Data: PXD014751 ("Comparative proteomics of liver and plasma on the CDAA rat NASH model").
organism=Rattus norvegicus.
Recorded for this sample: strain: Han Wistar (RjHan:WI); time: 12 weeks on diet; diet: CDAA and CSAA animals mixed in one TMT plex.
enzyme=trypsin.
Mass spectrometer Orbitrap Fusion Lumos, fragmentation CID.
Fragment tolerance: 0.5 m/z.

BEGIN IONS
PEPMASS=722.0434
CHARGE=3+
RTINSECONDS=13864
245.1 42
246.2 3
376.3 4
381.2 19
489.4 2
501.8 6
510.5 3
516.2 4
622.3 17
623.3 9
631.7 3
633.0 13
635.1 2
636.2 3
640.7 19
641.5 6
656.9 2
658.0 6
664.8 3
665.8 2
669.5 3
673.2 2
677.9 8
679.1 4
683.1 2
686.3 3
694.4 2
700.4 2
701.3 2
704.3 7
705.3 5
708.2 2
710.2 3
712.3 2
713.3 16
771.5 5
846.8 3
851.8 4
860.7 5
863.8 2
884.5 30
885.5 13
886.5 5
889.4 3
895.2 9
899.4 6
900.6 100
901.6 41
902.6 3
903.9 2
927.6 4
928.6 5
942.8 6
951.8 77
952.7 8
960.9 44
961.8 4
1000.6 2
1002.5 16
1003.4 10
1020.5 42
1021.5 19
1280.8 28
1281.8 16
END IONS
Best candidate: [TMT6plex]-LLDSLEPPGEPGPSTSIPE
Match confidence: strong, 85%
PTMs: a TMT 6/10/11-plex tag on the N-terminus
Chemical formula: C93[13C]4H155N20[15N]O34
Monoisotopic mass: 2163.1150 Da
Matched intensity: 54%
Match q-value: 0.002
Protein's organism: Rattus norvegicus
Observed mass: 2163.108 Da
Peptide ends: one end was not made by the enzyme
Residues whose order the peaks leave open: L1-L5, P7-E10, P11-I17, P18-E19
Fragment annotation: y2 (245.1), b5 (771.5), y9 (884.5), y9 isotope (885.5), b16-H2O²⁺ (895.2), b6 (900.6), b6 isotope (901.6), b17-H2O²⁺ (951.8), b17²⁺ (960.9), b10 (1280.8), b10 isotope (1281.8)